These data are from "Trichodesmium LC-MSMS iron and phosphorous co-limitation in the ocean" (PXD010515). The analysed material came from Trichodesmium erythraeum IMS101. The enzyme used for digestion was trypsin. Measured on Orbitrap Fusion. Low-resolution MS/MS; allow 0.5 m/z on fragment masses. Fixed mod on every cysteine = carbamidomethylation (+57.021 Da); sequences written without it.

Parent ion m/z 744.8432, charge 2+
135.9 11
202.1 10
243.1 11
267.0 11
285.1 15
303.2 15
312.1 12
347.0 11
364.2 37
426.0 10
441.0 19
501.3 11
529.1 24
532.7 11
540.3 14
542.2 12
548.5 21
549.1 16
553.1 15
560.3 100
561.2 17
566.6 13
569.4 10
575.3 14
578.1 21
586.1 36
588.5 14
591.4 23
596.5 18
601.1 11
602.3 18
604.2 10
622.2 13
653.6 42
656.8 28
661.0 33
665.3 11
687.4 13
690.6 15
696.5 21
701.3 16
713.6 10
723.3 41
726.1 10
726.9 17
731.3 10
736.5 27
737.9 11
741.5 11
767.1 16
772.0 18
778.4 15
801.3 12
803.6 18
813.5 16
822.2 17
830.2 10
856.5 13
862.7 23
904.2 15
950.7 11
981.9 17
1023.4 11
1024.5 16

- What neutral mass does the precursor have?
  1487.672 Da, the result of (m/z minus 1.00728) times 2.

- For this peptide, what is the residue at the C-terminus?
  Residue: lysine (K).

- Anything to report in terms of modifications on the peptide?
  None to report.

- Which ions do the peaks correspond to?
  364.2 is y3 +GCK, 560.3 is y5 +PV, 723.3 is y6 +Y, 822.2 is y7 +V, 1023.4 is y9 +NS, 701.3 is y12 2+ +NTY, 202.1 is b2 +SN, 303.2 is b3 +T, 542.2 is y5-H2O, 285.1 is b3-H2O, 135.9 is Imm-Y, 561.2 is y5 M+1

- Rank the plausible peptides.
  SNTYNSVYPVGCK (99%)

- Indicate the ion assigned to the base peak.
  The identity of the m/z 560.3 peak is y5: the last 5 residues (PVGCK), charge 1+.